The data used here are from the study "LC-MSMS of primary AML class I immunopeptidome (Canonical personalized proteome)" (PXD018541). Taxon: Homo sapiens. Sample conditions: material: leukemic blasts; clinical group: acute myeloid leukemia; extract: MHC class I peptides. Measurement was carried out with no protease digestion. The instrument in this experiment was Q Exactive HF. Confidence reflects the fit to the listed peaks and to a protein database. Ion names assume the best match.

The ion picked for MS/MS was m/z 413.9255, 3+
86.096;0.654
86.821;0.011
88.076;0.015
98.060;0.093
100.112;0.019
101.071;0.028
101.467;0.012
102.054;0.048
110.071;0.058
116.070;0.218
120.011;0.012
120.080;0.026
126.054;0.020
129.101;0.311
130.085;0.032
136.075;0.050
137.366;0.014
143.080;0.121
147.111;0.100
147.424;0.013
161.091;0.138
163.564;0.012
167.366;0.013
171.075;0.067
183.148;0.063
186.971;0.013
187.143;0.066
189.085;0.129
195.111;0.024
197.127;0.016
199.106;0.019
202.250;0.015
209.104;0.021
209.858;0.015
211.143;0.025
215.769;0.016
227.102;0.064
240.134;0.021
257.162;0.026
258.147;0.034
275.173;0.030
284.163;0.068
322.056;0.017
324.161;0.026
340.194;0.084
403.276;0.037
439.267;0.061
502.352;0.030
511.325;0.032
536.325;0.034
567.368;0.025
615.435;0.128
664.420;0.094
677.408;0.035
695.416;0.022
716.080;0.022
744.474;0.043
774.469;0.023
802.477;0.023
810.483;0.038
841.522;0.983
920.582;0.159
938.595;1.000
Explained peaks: 147.111 -> y1 +K, 275.173 -> y2 +Q, 403.276 -> y3 +K, 502.352 -> y4 +V, 615.435 -> y5 +L, 744.474 -> y6 +E, 841.522 -> y7 +P, 938.595 -> y8 +P, 189.085 -> b2 +ST, 129.101 -> y1-H2O, 130.085 -> y1-NH3, 257.162 -> y2-H2O, 258.147 -> y2-NH3, 920.582 -> y8-H2O, 171.075 -> b2-H2O, 284.163 -> b3-H2O, 161.091 -> a2, 227.102 -> int. PE, 324.161 -> int. PPE, 340.194 -> int. PEL, 439.267 -> int. PELV, 536.325 -> int. PPELV, 567.368 -> int. PELVK, 664.420 -> int. PPELVK, 695.416 -> int. PELVKQ, 86.096 -> imm(L/I), 101.071 -> imm(Q), 102.054 -> imm(E)
Best candidate: STIPPELVKQK (confidence 0.99)
Molecular formula: C56H98N14O17
Error: +25.2 ppm
Share of listed intensity explained: 79%
Cleavages seen: 9 of 10
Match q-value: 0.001
From protein: Serine/threonine-protein kinase RIO2 (RIOK2, Q9BVS4)
Precursor neutral mass: 1238.755 Da
Order not fixed by the main ion series: S1-T2